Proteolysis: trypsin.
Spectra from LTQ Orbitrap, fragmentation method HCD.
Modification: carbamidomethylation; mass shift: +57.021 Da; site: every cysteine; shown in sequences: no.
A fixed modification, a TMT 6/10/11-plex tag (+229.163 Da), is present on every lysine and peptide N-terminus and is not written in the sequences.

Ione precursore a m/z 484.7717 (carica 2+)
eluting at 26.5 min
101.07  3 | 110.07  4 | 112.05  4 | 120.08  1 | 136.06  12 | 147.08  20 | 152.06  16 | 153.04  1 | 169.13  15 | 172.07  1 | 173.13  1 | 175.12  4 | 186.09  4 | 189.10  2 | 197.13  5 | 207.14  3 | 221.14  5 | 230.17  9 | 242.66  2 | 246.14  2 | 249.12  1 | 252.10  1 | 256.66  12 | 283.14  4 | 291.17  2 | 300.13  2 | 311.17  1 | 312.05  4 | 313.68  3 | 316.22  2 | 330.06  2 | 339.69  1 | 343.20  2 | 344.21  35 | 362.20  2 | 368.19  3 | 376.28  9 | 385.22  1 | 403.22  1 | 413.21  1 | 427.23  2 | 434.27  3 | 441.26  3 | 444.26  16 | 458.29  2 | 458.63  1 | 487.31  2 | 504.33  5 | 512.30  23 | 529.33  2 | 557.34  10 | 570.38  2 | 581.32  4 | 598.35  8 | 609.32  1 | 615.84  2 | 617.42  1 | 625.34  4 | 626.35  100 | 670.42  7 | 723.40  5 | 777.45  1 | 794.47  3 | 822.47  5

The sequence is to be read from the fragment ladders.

Given a precursor m/z of 484.7717 and a charge of 2+, the neutral mass equals 967.529 Da.

Reading from the C-terminal end, the y series starts at water plus a proton (19.018):
y1 147.08: +128.06 = Q
y2 246.14: +99.06 = V
y3 343.20: +97.06 = P
Beyond the last y ion, up to the whole peptide (MH+): 625.34 = a gap (residues unknown)

The b-ion series, read from the N-terminus, with a start of 1.007 (one proton):
b1 344.21: +343.20 = N with the terminal +229.16
b2 441.26: +97.05 = P
b3 512.30: +71.04 = A
b4 626.35: +114.05 = N
b5 723.40: +97.05 = P
b6 822.47: +99.07 = V
Taking water and the last b ion from MH+ leaves 128.06 = Q

The assignment is NPANPVQ, and calculation gives its mass as 967.529 Da.

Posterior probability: 99%
Marked peaks: immonium Q 101.07 | y1 147.08 | internal PV-28 169.13 | internal AN 186.09 | internal PV 197.13 | whole tag 230.17 | y2 246.14 | internal PAN 283.14 | internal NPV 311.17 | a1 316.22 | y3 343.20 | b1 344.21 | b2 441.26 | b3 512.30 | a4 598.35 | b4-17 609.32 | b4 626.35 | b5 723.40 | a6 794.47 | b6 822.47